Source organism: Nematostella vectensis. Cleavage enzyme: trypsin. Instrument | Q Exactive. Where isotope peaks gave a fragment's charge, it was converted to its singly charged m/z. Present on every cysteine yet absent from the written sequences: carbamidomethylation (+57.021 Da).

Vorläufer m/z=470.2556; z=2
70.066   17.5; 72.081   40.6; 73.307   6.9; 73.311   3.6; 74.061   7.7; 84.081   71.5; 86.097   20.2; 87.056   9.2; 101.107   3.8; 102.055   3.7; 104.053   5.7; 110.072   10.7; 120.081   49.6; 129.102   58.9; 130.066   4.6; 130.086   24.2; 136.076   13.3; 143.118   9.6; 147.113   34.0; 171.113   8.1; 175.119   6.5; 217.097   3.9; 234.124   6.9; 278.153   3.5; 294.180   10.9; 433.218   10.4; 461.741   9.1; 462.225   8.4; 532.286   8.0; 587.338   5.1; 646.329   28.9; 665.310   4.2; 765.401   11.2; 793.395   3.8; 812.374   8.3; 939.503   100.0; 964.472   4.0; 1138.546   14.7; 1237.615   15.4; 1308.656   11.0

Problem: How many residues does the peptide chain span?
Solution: Residues: 7.

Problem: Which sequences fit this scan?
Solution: RFEVNFK
Estimated confidence: 95%

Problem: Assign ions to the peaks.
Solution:
  147.113 y1 +K
  294.180 y2 +F
  433.218 b3 +RFE
  532.286 b4 +V
  646.329 b5 +N
  793.395 b6 +F
  129.102 y1-H2O
  130.086 y1-NH3
  765.401 a6
  461.741 prec-NH3 2+
  939.503 prec
  72.081 imm(V)
  84.081 imm(K-NH3)
  87.056 imm(N)
  101.107 imm(K)
  102.055 imm(E)
  120.081 imm(F)

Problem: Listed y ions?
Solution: y1 and y2.

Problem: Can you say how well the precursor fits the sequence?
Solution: Against the calculated m/z of 470.2560, the error is -0.8 ppm.